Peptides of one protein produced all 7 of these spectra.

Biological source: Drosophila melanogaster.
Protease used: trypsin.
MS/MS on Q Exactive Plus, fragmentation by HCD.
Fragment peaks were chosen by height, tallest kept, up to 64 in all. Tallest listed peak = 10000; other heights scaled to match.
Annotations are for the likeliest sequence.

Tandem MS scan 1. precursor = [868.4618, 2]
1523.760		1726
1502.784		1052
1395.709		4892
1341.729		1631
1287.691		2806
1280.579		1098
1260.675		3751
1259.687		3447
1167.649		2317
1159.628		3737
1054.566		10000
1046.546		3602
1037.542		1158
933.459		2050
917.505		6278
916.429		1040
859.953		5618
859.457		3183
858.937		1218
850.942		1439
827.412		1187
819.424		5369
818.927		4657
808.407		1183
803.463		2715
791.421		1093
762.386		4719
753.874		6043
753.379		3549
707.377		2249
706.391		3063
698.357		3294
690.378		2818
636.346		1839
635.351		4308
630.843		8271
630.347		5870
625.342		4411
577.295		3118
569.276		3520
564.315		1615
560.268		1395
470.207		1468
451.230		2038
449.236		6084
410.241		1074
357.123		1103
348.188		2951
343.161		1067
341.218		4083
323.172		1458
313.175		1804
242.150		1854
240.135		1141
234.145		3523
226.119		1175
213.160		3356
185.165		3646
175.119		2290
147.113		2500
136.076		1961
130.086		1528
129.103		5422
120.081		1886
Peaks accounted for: 147.113 [y1]; 234.145 [y2]; 348.188 [y3]; 449.236 [y4]; 577.295 [y5]; 690.378 [y6]; 803.463 [y7]; 917.505 [y8]; 1054.566 [y9]; 1167.649 [y10]; 1395.709 [y11]; 698.357 [y11++]; 1523.760 [y12]; 762.386 [y12++]; 818.927 [y13++]; 213.160 [b2]; 341.218 [b3]; 569.276 [b4]; 819.424 [b6]; 933.459 [b7]; 1046.546 [b8]; 1159.628 [b9]; 1287.691 [b10]; 1502.784 [b12]; 129.103 [y1-H2O]; 130.086 [y1-NH3]; 560.268 [y5-NH3]; 1037.542 [y9-NH3]; 753.379 [y12-H2O++]; 753.874 [y12-NH3++]; 916.429 [b7-NH3]; 185.165 [a2]; 791.421 [a6]; 1259.687 [a10]; 859.457 [precursor-H2O++]; 859.953 [precursor-NH3++]; 242.150 [internal LQ]; 357.123 [internal QC(nem)]; 470.207 [internal LQC(nem)]
Putative IDs: {"VLQC(nem)IHNLLQTNSK": "99%"}

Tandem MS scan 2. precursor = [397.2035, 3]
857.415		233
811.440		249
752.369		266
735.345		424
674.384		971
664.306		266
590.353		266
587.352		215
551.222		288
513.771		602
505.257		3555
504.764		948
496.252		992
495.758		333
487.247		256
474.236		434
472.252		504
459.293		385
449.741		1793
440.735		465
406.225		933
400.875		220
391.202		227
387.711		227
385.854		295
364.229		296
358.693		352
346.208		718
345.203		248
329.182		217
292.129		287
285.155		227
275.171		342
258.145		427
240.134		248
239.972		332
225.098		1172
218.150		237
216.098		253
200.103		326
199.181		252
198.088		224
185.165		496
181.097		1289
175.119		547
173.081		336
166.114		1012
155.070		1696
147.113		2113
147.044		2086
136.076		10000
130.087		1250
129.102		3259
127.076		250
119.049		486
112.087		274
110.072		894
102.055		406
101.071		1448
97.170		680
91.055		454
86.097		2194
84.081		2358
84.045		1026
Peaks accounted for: 147.113 [y1]; 275.171 [y2]; 346.208 [y3]; 459.293 [y4]; 587.352 [y5]; 674.384 [y6]; 811.440 [y7]; 406.225 [y7++]; 449.741 [y8++]; 513.771 [y9++]; 292.129 [b2]; 129.102 [y1-H2O]; 130.087 [y1-NH3]; 258.145 [y2-NH3]; 329.182 [y3-NH3]; 440.735 [y8-H2O++]; 504.764 [y9-H2O++]; 505.257 [y9-NH3++]; 391.202 [precursor-H2O+++]; 198.088 [internal QS-H2O]; 200.103 [internal AQ]; 216.098 [internal QS]; 225.098 [internal SH]; 84.045 [Imm-Q-NH3]; 84.081 [Imm-K-NH3]; 86.097 [Imm-L/I]; 101.071 [Imm-Q]; 110.072 [Imm-H]; 136.076 [Imm-Y]
Putative IDs: {"YQSHSQLAQK": "99%"}

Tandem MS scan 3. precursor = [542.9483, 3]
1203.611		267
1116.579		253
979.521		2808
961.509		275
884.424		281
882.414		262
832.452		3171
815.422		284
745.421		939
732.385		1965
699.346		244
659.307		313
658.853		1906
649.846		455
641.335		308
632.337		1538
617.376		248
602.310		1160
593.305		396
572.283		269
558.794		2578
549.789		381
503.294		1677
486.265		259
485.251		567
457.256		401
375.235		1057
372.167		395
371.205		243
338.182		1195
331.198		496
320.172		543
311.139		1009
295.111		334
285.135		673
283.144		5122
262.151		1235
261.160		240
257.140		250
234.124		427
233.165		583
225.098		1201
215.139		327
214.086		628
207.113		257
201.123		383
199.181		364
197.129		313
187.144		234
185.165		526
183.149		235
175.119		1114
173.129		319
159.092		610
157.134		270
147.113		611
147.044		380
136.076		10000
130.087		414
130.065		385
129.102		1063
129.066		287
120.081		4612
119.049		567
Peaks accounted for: 175.119 [y1]; 262.151 [y2]; 375.235 [y3]; 503.294 [y4]; 632.337 [y5]; 745.421 [y6]; 832.452 [y7]; 979.521 [y8]; 1116.579 [y9]; 558.794 [y9++]; 1203.611 [y10]; 602.310 [y10++]; 658.853 [y11++]; 732.385 [y12++]; 311.139 [b2]; 882.414 [b7]; 486.265 [y4-NH3]; 815.422 [y7-NH3]; 961.509 [y8-H2O]; 549.789 [y9-H2O++]; 593.305 [y10-H2O++]; 649.846 [y11-H2O++]; 283.144 [a2]; 173.129 [internal LS-CO]; 201.123 [internal LS]; 225.098 [internal SH]; 233.165 [internal FL-CO]; 257.140 [internal HF-CO]; 261.160 [internal FL]; 285.135 [internal HF]; 320.172 [internal LSH-H2O]; 338.182 [internal LSH]; 372.167 [internal SHF]; 485.251 [internal FLSH]; 120.081 [Imm-F]; 136.076 [Imm-Y]
Putative IDs: {"YFLSHFSLEQISR": "99%"}

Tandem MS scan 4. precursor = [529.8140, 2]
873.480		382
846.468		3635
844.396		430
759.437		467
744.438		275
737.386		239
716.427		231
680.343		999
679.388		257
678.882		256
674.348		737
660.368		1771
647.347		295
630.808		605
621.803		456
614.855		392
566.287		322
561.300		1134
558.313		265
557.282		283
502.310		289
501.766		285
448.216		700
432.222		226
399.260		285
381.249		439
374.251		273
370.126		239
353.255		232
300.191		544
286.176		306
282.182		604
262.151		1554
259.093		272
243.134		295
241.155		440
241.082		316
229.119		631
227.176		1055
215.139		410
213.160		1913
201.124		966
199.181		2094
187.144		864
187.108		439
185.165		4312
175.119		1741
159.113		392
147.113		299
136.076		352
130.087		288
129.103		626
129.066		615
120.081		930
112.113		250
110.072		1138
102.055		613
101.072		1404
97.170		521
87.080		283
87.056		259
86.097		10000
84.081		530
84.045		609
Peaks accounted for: 175.119 [y1]; 262.151 [y2]; 448.216 [y4]; 561.300 [y5]; 660.368 [y6]; 759.437 [y7]; 846.468 [y8]; 213.160 [b2]; 300.191 [b3]; 399.260 [b4]; 282.182 [b3-H2O]; 381.249 [b4-H2O]; 185.165 [a2]; 159.113 [internal VS-CO]; 187.108 [internal VS]; 286.176 [internal VSV]; 86.097 [Imm-L/I]
Putative IDs: {"LVSVVIADSR": "99%"}

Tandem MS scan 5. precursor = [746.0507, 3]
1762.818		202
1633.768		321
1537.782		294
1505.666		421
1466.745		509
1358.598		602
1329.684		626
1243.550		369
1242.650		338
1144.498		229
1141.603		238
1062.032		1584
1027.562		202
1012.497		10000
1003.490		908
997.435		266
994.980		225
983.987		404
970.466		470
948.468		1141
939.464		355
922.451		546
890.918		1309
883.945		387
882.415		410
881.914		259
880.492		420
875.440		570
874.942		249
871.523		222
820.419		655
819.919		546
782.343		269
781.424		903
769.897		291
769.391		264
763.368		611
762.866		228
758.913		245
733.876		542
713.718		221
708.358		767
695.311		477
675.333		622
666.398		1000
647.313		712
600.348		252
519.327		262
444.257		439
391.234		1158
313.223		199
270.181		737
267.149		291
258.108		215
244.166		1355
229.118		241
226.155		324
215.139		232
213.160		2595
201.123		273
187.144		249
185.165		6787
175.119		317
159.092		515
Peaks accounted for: 244.166 [y2]; 391.234 [y3]; 519.327 [y4]; 666.398 [y5]; 781.424 [y6]; 880.492 [y7]; 1027.562 [y8]; 1141.603 [y9]; 1242.650 [y10]; 1329.684 [y11]; 1466.745 [y12]; 733.876 [y12++]; 1537.782 [y13]; 769.391 [y13++]; 819.919 [y14++]; 883.945 [y15++]; 948.468 [y16++]; 983.987 [y17++]; 1012.497 [y18++]; 675.333 [y18+++]; 1062.032 [y19++]; 708.358 [y19+++]; 213.160 [b2]; 270.181 [b3]; 226.155 [y2-H2O]; 874.942 [y15-H2O++]; 875.440 [y15-NH3++]; 939.464 [y16-H2O++]; 1003.490 [y18-H2O++]; 185.165 [a2]; 258.108 [internal EQ]; 769.897 [y13++ isotope]; 820.419 [y14++ isotope]
Putative IDs: {"IVGAEQTAHSTNFVDFKFPK": "99%"}

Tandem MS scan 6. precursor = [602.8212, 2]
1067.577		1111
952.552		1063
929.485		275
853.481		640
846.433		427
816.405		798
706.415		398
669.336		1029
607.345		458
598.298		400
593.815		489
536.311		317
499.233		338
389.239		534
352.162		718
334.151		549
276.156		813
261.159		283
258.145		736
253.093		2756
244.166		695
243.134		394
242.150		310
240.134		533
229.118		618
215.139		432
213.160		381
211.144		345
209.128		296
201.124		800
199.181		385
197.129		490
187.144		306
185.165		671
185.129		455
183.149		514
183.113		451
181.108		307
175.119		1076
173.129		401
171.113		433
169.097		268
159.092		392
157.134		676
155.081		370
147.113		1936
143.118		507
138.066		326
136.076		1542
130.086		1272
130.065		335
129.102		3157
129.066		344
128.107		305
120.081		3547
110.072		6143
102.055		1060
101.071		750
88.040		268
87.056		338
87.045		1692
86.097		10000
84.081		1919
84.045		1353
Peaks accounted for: 147.113 [y1]; 276.156 [y2]; 389.239 [y3]; 536.311 [y4]; 607.345 [y5]; 706.415 [y6]; 853.481 [y7]; 952.552 [y8]; 1067.577 [y9]; 253.093 [b2]; 352.162 [b3]; 499.233 [b4]; 598.298 [b5]; 669.336 [b6]; 816.405 [b7]; 929.485 [b8]; 129.102 [y1-H2O]; 130.086 [y1-NH3]; 258.145 [y2-H2O]; 334.151 [b3-H2O]; 593.815 [precursor-H2O++]; 143.118 [internal VA-CO]; 171.113 [internal VA]; 215.139 [internal LE-CO]; 243.134 [internal LE]; 261.159 [internal FL]; 84.045 [Imm-E-H2O]; 84.081 [Imm-K-NH3]; 86.097 [Imm-L/I]; 88.040 [Imm-D]; 102.055 [Imm-E]; 110.072 [Imm-H]; 120.081 [Imm-F]
Putative IDs: {"HDVFVAFLEK": "99%"}

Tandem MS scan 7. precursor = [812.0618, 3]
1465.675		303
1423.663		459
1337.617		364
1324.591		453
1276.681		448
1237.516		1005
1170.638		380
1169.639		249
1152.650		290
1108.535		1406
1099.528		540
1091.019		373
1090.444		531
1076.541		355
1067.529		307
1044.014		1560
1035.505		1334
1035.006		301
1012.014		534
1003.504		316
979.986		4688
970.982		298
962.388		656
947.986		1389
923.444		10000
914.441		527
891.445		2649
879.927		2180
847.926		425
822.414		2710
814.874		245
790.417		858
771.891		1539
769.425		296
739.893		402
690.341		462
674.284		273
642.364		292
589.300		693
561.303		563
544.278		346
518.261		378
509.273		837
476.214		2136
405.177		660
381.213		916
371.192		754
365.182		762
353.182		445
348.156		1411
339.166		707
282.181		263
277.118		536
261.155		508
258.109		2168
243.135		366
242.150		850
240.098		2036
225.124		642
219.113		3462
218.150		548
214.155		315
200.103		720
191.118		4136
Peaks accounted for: 218.150 [y2]; 381.213 [y3]; 509.273 [y4]; 769.425 [y6]; 1152.650 [y9]; 771.891 [y13++]; 822.414 [y14++]; 879.927 [y15++]; 923.444 [y16++]; 979.986 [y17++]; 1044.014 [y18++]; 1108.535 [y19++]; 219.113 [b2]; 348.156 [b3]; 476.214 [b4]; 589.300 [b5]; 739.893 [y13-CH4SO++]; 790.417 [y14-CH4SO++]; 847.926 [y15-CH4SO++]; 891.445 [y16-CH4SO++]; 914.441 [y16-H2O++]; 947.986 [y17-CH4SO++]; 970.982 [y17-H2O++]; 1012.014 [y18-CH4SO++]; 1035.006 [y18-H2O++]; 1035.505 [y18-NH3++]; 1076.541 [y19-CH4SO++]; 1099.528 [y19-H2O++]; 191.118 [a2]; 561.303 [a5]; 214.155 [internal QI-CO]; 240.098 [internal EQ-H2O]; 242.150 [internal QI]; 258.109 [internal EQ]; 277.118 [internal FE]; 353.182 [internal EQI-H2O]; 371.192 [internal EQI]; 405.177 [internal FEQ]; 518.261 [internal FEQI]
Putative IDs: {"AFEQISDTGAM(ox)DRVQFIQYAK": "99%"}

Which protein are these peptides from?
LP02352p (Dmel\CG18596, Q9VD22).

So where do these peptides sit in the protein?
VLQCIHNLLQTNSK (58-71), LVSVVIADSR (84-93), YFLSHFSLEQISR (274-286), YQSHSQLAQK (415-424), HDVFVAFLEK (453-462), AFEQISDTGAMDRVQFIQYAK (673-693), IVGAEQTAHSTNFVDFKFPK (1062-1081).

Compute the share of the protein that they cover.
Coverage = 98/1136 residues = 9%.